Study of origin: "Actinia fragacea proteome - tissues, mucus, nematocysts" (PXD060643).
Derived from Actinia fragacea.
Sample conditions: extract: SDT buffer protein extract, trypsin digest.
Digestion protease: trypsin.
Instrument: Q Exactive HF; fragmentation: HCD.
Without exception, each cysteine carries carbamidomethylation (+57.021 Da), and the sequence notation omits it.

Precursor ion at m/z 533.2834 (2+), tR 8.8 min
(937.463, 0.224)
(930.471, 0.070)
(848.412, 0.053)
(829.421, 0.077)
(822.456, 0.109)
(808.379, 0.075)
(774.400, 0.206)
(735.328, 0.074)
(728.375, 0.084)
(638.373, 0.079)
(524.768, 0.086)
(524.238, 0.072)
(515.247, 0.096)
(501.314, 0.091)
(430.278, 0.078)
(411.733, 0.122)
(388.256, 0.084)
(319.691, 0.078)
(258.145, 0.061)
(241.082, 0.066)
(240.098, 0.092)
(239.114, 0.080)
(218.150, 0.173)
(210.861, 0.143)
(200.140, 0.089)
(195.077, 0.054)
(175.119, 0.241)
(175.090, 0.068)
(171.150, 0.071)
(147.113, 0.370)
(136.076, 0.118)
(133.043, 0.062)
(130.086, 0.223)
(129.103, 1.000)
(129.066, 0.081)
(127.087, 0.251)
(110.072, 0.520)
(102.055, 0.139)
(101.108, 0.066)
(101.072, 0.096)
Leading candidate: KYEQEGIAK
Confidence in the match: 99%
Mass error: +1.9 ppm
Matched intensity: 52%
Neutral mass: 1064.552 Da
Cleavage: one end was not made by the enzyme
Stretches of unproven order: E3-E5
Peak identities:
(937.463, 0.224) = y8
(930.471, 0.070) = unknown
(848.412, 0.053) = b7
(829.421, 0.077) = unknown
(822.456, 0.109) = unknown
(808.379, 0.075) = unknown
(774.400, 0.206) = y7
(735.328, 0.074) = b6
(728.375, 0.084) = unknown
(638.373, 0.079) = unknown
(524.768, 0.086) = parent-17^2
(524.238, 0.072) = unknown
(515.247, 0.096) = unknown
(501.314, 0.091) = unknown
(430.278, 0.078) = unknown
(411.733, 0.122) = unknown
(388.256, 0.084) = y4
(319.691, 0.078) = unknown
(258.145, 0.061) = unknown
(241.082, 0.066) = unknown
(240.098, 0.092) = unknown
(239.114, 0.080) = unknown
(218.150, 0.173) = y2
(210.861, 0.143) = unknown
(200.140, 0.089) = y2-18
(195.077, 0.054) = unknown
(175.119, 0.241) = unknown
(175.090, 0.068) = unknown
(171.150, 0.071) = unknown
(147.113, 0.370) = y1
(136.076, 0.118) = imm(Y)
(133.043, 0.062) = unknown
(130.086, 0.223) = y1-17
(129.103, 1.000) = y1-18
(129.066, 0.081) = unknown
(127.087, 0.251) = unknown
(110.072, 0.520) = unknown
(102.055, 0.139) = imm(E)
(101.108, 0.066) = a1
(101.072, 0.096) = imm(Q)